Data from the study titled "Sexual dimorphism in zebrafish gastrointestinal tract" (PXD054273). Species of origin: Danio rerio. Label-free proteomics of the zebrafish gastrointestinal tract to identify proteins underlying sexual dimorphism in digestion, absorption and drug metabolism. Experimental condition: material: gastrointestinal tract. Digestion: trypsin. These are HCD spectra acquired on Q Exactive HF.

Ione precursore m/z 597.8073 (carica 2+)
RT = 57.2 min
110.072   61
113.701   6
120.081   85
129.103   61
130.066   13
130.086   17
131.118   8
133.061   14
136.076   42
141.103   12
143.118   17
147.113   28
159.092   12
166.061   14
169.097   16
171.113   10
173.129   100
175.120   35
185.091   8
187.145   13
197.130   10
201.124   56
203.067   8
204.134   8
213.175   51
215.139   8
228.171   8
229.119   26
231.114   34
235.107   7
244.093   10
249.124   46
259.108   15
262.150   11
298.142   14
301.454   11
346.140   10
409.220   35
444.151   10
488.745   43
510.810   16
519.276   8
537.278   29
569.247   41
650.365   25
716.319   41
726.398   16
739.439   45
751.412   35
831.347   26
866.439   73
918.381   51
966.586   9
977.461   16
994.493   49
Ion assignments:
m/z 175.120: y1+
m/z 409.220: y3+
m/z 537.278: y4+
m/z 650.365: y5+
m/z 751.412: y6+
m/z 866.439: y7+
m/z 994.493: y8+
m/z 201.124: b2+
m/z 977.461: y8-NH3+
m/z 488.745: y8-H2O++
m/z 173.129: a2+
m/z 120.081: Imm-F
Call: SLQDTIQSFR
ID confidence: 99%
Also possible: none found
Modifications: none
Formula: C51H83N15O18
Precursor error: -3.3 ppm
Intensity explained: 39%
Bond coverage: 7 of 9
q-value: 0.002
Protein: Transmembrane protein 214 (tmem214, F1QEL0)
Position in protein: 422-431
Observed mass: 1193.600 Da
Order taken from the database: S1-L2, S8-F9